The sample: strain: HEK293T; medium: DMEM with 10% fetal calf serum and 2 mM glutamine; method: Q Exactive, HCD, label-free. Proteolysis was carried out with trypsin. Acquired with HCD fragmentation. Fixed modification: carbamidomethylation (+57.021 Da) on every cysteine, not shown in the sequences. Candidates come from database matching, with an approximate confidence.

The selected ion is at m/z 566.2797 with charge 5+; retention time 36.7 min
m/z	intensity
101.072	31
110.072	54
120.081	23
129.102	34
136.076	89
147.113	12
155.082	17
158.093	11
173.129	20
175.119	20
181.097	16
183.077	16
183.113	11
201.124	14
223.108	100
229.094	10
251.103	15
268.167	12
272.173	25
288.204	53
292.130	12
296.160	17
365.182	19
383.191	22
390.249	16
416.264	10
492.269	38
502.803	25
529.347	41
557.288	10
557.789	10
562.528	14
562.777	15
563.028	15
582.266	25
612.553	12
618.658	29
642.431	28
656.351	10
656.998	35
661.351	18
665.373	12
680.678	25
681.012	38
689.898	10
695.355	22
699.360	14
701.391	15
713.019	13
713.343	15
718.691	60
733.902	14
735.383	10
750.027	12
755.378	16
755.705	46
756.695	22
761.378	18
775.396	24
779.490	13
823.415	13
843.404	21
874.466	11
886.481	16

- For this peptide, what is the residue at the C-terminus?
  Arginine, symbol R.

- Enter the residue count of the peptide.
  Residues: 24.

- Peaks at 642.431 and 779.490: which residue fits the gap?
  Subtraction gives 137.059, which matches the residue mass of histidine (H) (137.059).

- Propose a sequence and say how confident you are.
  {"(-17.03)-QALSYQNADSYHHHTSPQHLLQIR": "99%"}

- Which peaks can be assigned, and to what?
  imm Q at 101.072, imm H at 110.072, imm Y at 136.076, a2 at 155.082, y1-NH3 at 158.093, internal-LS-CO at 173.129, y1 at 175.119, b2 at 183.077, internal-LS-H2O at 183.113, internal-LS at 201.124, internal-SY-CO at 223.108, internal-SY at 251.103, a3 at 268.167, y2 at 288.204, internal-YQ at 292.130, b3 at 296.160, b4-H2O at 365.182, b4 at 383.191, y6²⁺ at 390.249, y3 at 416.264, y8²⁺ at 502.803, y4 at 529.347, y15³⁺ at 618.658, y5 at 642.431, y16³⁺ at 656.998, y11²⁺ at 665.373, y17³⁺ at 680.678, y17³⁺+i at 681.012, y18³⁺ at 718.691, y12²⁺ at 733.902, y19³⁺ at 761.378, y6 at 779.490

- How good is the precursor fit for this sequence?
  A theoretical m/z of 566.2790 puts the error at +1.2 ppm.

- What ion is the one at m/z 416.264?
  m/z 416.264, ion y3, the last 3 residues (QIR), charge 1+.

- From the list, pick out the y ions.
  y1, y2, y3, y4, y5, y6, y8, y11, y12, y15, y16, y17, y18 and y19.